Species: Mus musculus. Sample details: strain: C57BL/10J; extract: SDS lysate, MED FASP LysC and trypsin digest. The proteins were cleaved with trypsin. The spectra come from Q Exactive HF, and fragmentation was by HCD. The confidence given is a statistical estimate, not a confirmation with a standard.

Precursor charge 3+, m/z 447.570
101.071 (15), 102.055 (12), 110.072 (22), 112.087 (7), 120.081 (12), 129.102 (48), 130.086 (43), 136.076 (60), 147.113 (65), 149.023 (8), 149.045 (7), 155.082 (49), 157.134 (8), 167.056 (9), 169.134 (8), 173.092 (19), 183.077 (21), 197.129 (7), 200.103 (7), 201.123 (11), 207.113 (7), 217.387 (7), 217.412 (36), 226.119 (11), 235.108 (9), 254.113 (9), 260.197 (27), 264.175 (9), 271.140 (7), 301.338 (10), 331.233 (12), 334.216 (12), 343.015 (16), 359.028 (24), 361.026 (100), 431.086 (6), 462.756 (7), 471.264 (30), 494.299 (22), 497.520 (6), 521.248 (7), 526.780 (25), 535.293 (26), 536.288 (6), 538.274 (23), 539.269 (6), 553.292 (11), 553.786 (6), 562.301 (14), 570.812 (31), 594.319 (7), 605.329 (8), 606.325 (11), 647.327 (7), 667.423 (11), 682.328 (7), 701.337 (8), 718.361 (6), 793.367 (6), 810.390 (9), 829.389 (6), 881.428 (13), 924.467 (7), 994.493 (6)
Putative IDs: {"EAAQRYQYALK": "99%"}
Modifications: none | Formula: C60H93N17O18 | Calculated monoisotopic mass: 1339.6884 Da | Cleavages seen: 8 of 10 | Organism: Mus musculus
Annotated peaks:
y1: 147.113
imm(Y): 136.076
y1-H2O: 129.102
y1-NH3: 130.086
y9 2+: 570.812
y7 2+: 471.264
y2: 260.197
y8 2+: 535.293
y8-NH3 2+: 526.780
b5-H2O: 538.274
y4: 494.299
b2-H2O: 183.077
a2: 173.092
imm(Q): 101.071
y9-NH3 2+: 562.301
y3: 331.233
a1: 102.055
y10 2+: 606.325
internal-YA: 235.108
b3-H2O: 254.113
b6-H2O: 701.337
y5-NH3: 605.329
internal-AQ: 200.103
internal-AAQ: 271.140
internal-YA-CO: 207.113
imm(R-NH3): 112.087
y7-NH3 2+: 462.756
b7-H2O: 829.389